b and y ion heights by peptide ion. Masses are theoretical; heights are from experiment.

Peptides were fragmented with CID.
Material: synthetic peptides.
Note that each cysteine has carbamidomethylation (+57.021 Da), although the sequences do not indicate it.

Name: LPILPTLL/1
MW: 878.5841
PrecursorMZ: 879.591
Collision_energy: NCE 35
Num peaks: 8
324.228 579 b3
437.312 649 b4
443.286 999 y4
534.365 200 b5
556.370 310 y5
635.413 30 b6
748.497 100 b7
766.507 70 y7

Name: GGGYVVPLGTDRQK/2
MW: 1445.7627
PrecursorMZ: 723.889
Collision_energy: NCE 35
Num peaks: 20
275.171 10 y2
335.135 50 b4
431.272 70 y3
434.203 190 b5
457.756 40 y8^2
507.291 50 y9^2
533.272 150 b6
546.299 10 y4
556.825 30 y10^2
630.325 10 b7
638.356 20 y11^2
647.347 20 y5
666.867 20 y12^2
704.369 80 y6
743.409 20 b8
817.453 20 y7
914.505 999 y8
1013.574 160 y9
1016.505 20 b11
1112.642 30 y10

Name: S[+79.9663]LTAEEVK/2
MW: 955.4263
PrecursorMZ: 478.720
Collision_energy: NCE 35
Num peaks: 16
147.113 110 y1
246.181 390 y2
252.637 220 y4^2
281.090 440 b2
288.155 20 y5^2
338.679 20 y6^2
375.224 270 y3
382.137 430 b3
395.221 90 y7^2
453.174 150 b4
504.266 450 y4
575.304 909 y5
582.217 170 b5
676.351 999 y6
711.260 220 b6
810.328 300 b7

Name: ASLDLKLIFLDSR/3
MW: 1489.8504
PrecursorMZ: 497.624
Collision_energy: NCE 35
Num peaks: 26
159.076 96 b2
245.635 128 y4^2
262.151 330 y2
272.160 21 b3
319.169 563 y5^2
371.229 32 b7^2
375.711 53 y6^2
377.178 723 y3
387.187 85 b4
427.771 340 b8^2
432.253 32 y7^2
490.262 595 y4
501.305 21 b9^2
552.842 287 y9^2
557.847 213 b10^2
610.356 584 y10^2
615.361 202 b11^2
628.366 64 b6
637.330 988 y5
666.898 999 y11^2
710.414 276 y12^2
741.451 308 b7
750.414 32 y6
854.535 372 b8
863.499 11 y7
1001.603 149 b9

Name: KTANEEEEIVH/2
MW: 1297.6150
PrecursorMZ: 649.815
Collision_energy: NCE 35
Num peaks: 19
230.150 10 b2
255.145 120 y2
368.229 50 y3
466.204 10 b8^2
497.272 60 y4
499.725 20 y8^2
544.273 30 b5
585.767 10 y10^2
626.314 90 y5
673.315 40 b6
755.357 120 y6
802.358 70 b7
884.400 70 y7
931.400 150 b8
998.443 90 y8
1044.484 330 b9
1069.480 180 y9
1143.553 999 b10
1170.527 280 y10

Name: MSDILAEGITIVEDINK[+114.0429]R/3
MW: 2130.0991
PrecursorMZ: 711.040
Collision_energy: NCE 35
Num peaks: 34
219.080 20 b2
322.696 30 y4^2
334.107 160 b3
380.209 10 y5^2
417.257 60 y2
444.730 30 y6^2
447.191 130 b4
494.265 50 y7^2
531.300 110 y3
550.807 30 y8^2
560.275 500 b5
601.330 70 y9^2
631.312 120 b6
644.384 100 y4
657.872 90 y10^2
686.383 400 y11^2
750.904 210 y12^2
759.411 100 y5
760.355 90 b7
786.423 999 y13^2
817.376 30 b8
842.965 659 y14^2
888.453 150 y6
899.507 230 y15^2
930.460 30 b9
957.021 539 y16^2
979.001 30 b17^2
987.522 140 y7
1000.537 500 y17^2
1031.508 20 b10
1100.606 20 y8
1144.592 10 b11
1201.654 40 y9
1243.660 20 b12

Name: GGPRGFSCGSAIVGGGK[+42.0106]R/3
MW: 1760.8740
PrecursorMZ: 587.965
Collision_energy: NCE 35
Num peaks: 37
173.116 40 y2^2
175.119 10 y1
213.116 20 b5^2
286.651 20 b6^2
308.182 40 y6^2
330.167 20 b7^2
345.224 20 y2
364.724 30 y7^2
400.243 50 y8^2
402.246 80 y3
410.182 20 b8^2
425.226 10 b5
438.693 20 b9^2
443.759 20 y9^2
459.267 270 y4
472.270 20 y10^2
482.209 20 b10^2
516.289 709 y5
517.727 290 b11^2
552.285 50 y11^2
572.294 30 b6
574.269 400 b12^2
615.357 460 y6
623.803 999 b13^2
652.314 180 b14^2
659.326 20 b7
680.825 180 b15^2
709.336 50 b16^2
728.441 70 y7
775.896 30 y15^2
794.388 80 b17^2
799.478 30 y8
819.357 10 b8
824.423 20 y16^2
876.378 10 b9
1034.447 30 b11
1147.531 20 b12

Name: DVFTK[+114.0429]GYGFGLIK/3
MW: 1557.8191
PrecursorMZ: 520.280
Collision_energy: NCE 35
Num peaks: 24
187.144 180 y3^2
215.103 150 b2
215.655 10 y4^2
260.197 10 y2
317.700 10 y6^2
353.182 10 b5^2
362.171 40 b3
399.231 30 y7^2
427.742 30 y8^2
430.302 40 y4
463.219 70 b4
491.735 50 b8^2
548.811 50 y9^2
565.269 40 b9^2
577.371 30 y5
593.780 10 b10^2
599.335 180 y10^2
634.392 130 y6
650.322 30 b11^2
672.869 999 y11^2
706.864 20 b12^2
762.378 10 b6
797.456 20 y7
854.477 30 y8

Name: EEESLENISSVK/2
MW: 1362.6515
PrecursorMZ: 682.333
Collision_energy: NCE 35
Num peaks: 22
246.181 40 y2
259.092 40 b2
333.213 220 y3
388.135 40 b3
420.245 549 y4
475.167 30 b4
488.769 20 y9^2
533.329 130 y5
553.290 140 y10^2
588.251 90 b5
647.372 460 y6
717.294 50 b6
776.415 999 y7
831.337 20 b7
889.499 210 y8
944.421 90 b8
976.531 260 y9
1031.453 60 b9
1105.573 150 y10
1118.485 10 b10
1217.553 80 b11
1234.616 10 y11

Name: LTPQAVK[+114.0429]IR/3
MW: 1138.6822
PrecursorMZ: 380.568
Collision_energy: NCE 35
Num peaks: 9
215.139 210 b2
265.674 20 y3^2
288.203 30 y2
315.208 20 y4^2
350.727 20 y5^2
463.283 999 y7^2
511.287 20 b5
513.806 60 y8^2
530.341 60 y3

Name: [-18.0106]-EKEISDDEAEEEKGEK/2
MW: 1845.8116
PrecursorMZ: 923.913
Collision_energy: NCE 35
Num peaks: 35
333.177 220 y3
369.177 140 b3
461.272 200 y4
464.698 50 b8^2
482.261 210 b4
500.217 10 b9^2
524.743 20 y9^2
569.293 60 b5
582.257 10 y10^2
590.314 200 y5
639.770 20 y11^2
683.286 80 y12^2
684.320 350 b6
719.357 330 y6
739.828 200 y13^2
757.828 20 b13^2
786.339 40 b14^2
799.347 370 b7
804.350 240 y14^2
848.400 270 y7
850.860 180 b15^2
928.389 20 b8
999.427 70 b9
1048.479 649 y9
1128.469 130 b10
1163.506 799 y10
1257.512 120 b11
1278.533 340 y11
1365.565 999 y12
1386.554 160 b12
1478.649 140 y13
1514.649 220 b13
1571.671 30 b14
1607.692 30 y14
1700.713 70 b15

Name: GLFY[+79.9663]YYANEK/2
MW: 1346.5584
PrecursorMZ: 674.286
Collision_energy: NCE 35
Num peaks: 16
276.155 20 y2
318.181 40 b3
390.198 110 y3
461.235 130 y4
561.211 120 b4
589.234 999 y8^2
624.299 140 y5
645.776 30 y9^2
724.274 90 b5
787.362 180 y6
887.338 120 b6
958.375 130 b7
1030.392 210 y7
1072.418 30 b8
1177.460 110 y8
1201.460 20 b9